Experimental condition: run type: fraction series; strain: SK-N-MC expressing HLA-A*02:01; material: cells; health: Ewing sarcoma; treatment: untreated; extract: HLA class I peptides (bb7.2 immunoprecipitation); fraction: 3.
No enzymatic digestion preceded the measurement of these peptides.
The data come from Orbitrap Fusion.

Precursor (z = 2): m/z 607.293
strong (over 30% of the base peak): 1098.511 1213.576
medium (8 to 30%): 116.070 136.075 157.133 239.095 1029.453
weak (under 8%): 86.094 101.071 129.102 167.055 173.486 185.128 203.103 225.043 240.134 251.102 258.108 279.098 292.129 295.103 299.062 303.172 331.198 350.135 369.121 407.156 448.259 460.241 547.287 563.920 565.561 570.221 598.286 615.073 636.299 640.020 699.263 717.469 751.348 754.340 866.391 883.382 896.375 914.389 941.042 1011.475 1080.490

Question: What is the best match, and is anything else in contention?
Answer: {"ALYDYQEKSP": "near certain"}

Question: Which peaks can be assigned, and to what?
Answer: prec = 1213.576 | b9 = 1098.511 | y8 = 1029.453 | immonium Y = 136.075 | a2 = 157.133 | y1 = 116.070 | b8 = 1011.475 | y2 = 203.103 | immonium L/I = 86.094 | b2 = 185.128 | prec-H2O^2+ = 598.286 | internal-YD = 279.098 | y7 = 866.391 | internal-YQ = 292.129 | b6 = 754.340 | internal-YD-CO = 251.102 | y4 = 460.241 | b7 = 883.382 | b9-H2O = 1080.490 | internal-QE = 258.108 | immonium Q = 101.071 | internal-YDYQ = 570.221 | y3 = 331.198 | internal-DYQ = 407.156